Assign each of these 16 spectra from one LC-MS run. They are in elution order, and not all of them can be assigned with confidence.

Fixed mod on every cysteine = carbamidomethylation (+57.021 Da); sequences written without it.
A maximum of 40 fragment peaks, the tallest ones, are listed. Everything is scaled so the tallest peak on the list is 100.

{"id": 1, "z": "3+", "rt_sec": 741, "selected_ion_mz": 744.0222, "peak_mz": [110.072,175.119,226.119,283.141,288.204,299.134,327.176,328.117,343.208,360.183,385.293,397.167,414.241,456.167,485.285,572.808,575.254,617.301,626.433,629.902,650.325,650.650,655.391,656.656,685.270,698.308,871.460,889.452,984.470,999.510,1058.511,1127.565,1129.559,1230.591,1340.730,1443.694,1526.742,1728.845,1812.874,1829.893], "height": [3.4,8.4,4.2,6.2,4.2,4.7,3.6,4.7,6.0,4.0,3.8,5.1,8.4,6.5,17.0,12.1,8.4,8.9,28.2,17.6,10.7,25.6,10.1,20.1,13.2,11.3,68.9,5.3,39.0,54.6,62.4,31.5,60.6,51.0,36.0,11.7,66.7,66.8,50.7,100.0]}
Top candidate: M[Oxidation]NKDEAAGGAAAQQDTGIAAPAR (confidence 90%)
Fragment ions: 871.460 is y9, 999.510 is y10, 1127.565 is y11, 485.285 is y5, 655.391 is y7, 414.241 is y4, 175.119 is y1, 343.208 is y3

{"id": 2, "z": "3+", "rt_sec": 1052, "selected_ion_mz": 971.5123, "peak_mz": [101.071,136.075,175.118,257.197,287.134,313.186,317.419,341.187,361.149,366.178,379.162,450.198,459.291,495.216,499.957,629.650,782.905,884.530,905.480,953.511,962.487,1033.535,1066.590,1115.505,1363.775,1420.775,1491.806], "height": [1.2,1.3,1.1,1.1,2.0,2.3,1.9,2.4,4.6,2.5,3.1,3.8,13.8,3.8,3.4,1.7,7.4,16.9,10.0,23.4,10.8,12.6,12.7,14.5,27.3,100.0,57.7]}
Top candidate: no peptide assigned
A peptide near this m/z would explain some peaks: YSQAAGPSLIHEVEPSKK (2+, m/z 971.01): 379.162 is b3, 450.198 is b4, 459.291 is y4, 953.511 is y8, 1066.590 is y9, 1420.775 is y13

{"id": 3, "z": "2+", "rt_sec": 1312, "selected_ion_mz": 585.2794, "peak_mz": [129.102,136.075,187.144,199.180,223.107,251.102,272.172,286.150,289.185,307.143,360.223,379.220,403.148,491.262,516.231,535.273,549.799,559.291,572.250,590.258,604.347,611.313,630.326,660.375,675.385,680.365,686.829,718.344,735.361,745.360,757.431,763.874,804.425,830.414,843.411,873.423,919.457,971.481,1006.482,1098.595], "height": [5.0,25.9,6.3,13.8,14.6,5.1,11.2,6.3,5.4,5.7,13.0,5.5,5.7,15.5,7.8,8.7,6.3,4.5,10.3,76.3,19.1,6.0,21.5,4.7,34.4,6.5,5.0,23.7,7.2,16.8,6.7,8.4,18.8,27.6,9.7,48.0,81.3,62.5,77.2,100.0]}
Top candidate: none found

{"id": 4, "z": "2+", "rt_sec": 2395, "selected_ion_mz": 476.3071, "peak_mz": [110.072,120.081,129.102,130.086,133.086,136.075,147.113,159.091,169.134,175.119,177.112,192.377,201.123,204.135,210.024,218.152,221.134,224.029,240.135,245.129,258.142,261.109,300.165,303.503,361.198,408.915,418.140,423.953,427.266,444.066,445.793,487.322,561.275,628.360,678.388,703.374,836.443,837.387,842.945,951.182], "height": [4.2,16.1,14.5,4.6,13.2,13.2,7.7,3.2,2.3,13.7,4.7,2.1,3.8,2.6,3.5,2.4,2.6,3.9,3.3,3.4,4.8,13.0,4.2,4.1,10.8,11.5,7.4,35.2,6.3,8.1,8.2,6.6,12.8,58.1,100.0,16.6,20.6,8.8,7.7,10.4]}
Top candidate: none found

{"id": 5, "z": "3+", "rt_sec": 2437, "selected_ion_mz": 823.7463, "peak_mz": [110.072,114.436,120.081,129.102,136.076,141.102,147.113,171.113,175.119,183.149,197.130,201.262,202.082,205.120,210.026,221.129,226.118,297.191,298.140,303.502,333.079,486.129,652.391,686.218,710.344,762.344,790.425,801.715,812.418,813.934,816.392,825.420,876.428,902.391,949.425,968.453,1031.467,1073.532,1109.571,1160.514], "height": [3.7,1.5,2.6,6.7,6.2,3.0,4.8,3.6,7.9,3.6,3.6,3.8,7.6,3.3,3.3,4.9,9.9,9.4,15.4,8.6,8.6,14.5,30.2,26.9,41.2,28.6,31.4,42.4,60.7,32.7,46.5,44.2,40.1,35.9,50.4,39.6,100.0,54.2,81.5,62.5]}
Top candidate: AGPVPDGHLNSDLSPTVCHIGLGR (confidence 85%)
Fragment ions: 1109.571 is y10, 1160.514 is b12, 812.418 is y7, 652.391 is y6, 226.118 is b3, 175.119 is y1, 110.072 is imm. H

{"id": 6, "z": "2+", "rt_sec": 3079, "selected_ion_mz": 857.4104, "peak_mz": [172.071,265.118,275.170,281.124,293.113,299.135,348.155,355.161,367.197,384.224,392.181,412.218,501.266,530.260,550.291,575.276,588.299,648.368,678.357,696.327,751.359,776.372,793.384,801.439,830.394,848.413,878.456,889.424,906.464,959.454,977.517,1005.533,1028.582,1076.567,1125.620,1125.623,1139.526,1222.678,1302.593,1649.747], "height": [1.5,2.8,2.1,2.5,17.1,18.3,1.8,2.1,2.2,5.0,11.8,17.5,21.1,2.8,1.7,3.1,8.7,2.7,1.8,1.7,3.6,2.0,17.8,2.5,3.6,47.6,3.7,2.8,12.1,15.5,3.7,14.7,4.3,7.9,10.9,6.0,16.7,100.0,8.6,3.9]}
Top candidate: unknown

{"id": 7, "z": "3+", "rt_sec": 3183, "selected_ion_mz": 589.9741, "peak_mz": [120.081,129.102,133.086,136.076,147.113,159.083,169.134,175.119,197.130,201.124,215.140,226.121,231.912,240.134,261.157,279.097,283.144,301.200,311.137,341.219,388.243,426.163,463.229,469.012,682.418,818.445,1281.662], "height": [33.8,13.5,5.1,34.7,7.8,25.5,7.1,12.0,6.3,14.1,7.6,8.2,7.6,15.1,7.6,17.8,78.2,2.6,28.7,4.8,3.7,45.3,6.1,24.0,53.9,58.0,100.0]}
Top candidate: no confident match

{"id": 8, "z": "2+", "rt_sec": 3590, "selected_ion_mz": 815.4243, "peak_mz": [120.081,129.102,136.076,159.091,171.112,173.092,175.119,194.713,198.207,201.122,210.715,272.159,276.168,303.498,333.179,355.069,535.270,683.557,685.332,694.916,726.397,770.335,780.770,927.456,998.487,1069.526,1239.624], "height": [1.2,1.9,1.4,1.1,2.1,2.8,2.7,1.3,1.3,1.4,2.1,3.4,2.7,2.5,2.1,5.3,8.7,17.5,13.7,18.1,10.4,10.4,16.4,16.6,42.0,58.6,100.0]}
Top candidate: RSGAPTDELAALGITAS (confidence 75%)
Fragment ions: 1239.624 is b13, 1069.526 is b11, 998.487 is b10, 927.456 is b9, 685.332 is b7, 535.270 is b11(2+), 272.159 is GIT internal, 173.092 is TA internal, 171.112 is LG internal

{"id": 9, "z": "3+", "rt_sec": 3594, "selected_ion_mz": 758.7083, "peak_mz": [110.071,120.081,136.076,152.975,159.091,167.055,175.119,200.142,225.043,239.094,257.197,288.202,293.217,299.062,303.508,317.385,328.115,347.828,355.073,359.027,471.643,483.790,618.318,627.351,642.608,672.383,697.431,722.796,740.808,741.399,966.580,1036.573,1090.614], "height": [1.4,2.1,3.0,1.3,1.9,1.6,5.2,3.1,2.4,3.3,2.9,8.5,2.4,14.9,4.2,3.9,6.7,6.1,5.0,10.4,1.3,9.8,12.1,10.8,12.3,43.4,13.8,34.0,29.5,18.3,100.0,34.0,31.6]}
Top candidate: SRGNVINPDDVVDQFGADSLR (confidence 90%)
Fragment ions: 741.399 is b7, 618.318 is y6, 627.351 is b6, 288.202 is y2, 175.119 is y1, 120.081 is imm. F

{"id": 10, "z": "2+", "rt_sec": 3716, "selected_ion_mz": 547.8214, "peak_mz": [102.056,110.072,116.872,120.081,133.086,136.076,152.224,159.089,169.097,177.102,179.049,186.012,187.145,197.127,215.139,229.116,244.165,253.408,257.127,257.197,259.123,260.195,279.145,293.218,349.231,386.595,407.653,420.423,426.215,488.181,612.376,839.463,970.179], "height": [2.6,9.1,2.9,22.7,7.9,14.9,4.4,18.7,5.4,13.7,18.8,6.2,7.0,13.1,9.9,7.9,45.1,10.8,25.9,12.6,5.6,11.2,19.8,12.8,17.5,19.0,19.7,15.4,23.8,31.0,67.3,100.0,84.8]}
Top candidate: unassigned

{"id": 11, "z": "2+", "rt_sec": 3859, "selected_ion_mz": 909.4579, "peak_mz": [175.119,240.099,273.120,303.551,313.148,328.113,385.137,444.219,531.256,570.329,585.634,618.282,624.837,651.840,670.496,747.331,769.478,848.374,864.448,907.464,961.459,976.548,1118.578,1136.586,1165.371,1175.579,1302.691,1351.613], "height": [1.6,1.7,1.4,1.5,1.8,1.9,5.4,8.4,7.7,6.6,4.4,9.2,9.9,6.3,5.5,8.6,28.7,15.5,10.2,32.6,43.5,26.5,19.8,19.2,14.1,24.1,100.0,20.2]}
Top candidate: no peptide assigned

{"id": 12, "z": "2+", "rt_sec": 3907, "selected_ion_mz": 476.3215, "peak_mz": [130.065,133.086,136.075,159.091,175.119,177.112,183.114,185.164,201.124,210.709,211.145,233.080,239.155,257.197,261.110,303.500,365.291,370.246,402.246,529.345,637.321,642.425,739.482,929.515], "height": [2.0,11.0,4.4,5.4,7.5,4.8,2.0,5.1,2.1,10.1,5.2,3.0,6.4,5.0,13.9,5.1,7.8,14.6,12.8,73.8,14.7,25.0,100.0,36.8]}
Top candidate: VLPLGLLAR (confidence 90%)
Fragment ions: 739.482 is y7, 529.345 is y5, 642.425 is y6, 370.246 is y7(2+), 175.119 is y1, 211.145 is LP internal, 185.164 is a2

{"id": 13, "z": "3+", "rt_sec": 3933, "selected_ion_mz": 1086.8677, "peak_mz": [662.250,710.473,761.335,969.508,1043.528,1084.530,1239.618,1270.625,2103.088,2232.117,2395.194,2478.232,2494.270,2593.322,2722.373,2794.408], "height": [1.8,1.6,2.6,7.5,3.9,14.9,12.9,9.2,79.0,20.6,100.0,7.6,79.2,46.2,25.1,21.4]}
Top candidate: unassigned

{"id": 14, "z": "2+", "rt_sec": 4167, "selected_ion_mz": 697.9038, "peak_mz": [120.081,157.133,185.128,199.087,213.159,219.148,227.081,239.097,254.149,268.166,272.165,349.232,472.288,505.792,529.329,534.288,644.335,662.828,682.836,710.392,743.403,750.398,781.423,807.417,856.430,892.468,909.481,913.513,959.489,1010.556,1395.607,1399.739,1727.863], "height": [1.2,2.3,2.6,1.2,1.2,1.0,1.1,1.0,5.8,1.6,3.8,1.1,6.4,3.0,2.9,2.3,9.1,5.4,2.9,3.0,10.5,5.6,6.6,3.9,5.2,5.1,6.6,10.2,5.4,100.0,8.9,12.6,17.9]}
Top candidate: unassigned

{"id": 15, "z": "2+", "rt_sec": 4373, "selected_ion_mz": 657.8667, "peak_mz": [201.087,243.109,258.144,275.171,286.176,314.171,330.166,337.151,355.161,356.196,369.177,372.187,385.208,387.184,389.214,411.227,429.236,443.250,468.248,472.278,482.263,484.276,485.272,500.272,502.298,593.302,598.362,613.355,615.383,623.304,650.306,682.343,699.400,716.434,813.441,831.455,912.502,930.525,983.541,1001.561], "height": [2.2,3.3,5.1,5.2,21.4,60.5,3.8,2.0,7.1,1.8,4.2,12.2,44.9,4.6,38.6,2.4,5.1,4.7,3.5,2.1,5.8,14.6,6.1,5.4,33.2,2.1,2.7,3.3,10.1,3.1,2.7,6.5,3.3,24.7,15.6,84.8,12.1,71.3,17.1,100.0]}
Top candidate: unassigned

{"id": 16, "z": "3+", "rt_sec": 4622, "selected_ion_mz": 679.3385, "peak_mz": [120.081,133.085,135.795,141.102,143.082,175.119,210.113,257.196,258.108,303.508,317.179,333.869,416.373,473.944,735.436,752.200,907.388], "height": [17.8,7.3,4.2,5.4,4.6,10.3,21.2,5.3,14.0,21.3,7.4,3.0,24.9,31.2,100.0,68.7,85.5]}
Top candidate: AADFSWIYPYSPLHNVR (confidence 55%)
Fragment ions: 735.436 is y6, 120.081 is imm. F, 258.108 is b3, 175.119 is y1, 143.082 is b2

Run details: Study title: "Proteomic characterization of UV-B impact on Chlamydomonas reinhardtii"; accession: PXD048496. Sample from Chlamydomonas reinhardtii. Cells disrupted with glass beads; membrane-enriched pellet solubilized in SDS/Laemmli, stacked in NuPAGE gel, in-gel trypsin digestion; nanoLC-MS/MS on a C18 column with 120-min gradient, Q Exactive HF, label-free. Recorded for this sample: material: cells, membrane-enriched pellet; treatment: UV-B; time: 16 h; medium: High Salt Medium. Digestion of the proteins employed trypsin. Acquired on Q Exactive HF.